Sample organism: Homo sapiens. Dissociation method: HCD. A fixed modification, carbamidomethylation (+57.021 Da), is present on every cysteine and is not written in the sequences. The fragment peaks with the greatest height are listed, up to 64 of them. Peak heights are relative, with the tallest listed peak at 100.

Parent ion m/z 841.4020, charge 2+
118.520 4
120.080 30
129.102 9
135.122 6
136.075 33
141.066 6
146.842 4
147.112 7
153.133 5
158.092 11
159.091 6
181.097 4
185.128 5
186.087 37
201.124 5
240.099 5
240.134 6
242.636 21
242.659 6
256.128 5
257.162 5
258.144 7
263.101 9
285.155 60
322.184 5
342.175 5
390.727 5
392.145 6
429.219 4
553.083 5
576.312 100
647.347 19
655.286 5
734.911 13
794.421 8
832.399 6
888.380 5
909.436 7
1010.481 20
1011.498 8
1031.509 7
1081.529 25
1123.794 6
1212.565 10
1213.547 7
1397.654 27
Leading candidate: NAVGQMATDFAPGFQK
Assignment confidence: high, 99%
Also possible: nothing close
Modifications: none | Mass error: -2.1 ppm | Share of listed intensity explained: 69% | Cleavages seen: 11 of 15 | Species: Homo sapiens
Annotation: 576.312 = y5+ | 285.155 = b3+ | 186.087 = b2+ | 120.080 = imm(F) | 1397.654 = y13+ | 1081.529 = y10+ | 1010.481 = y9+ | 647.347 = y6+ | 158.092 = a2+ | 1212.565 = y11+ | 263.101 = internal-DF | 129.102 = y1-H2O+ | 794.421 = y7+ | 147.112 = y1+ | 909.436 = y8+ | 258.144 = y2-NH3+ | 832.399 = precursor-H2O++ | 655.286 = b7-NH3+ | 257.162 = a3+ | 888.380 = b9+ | 342.175 = b4+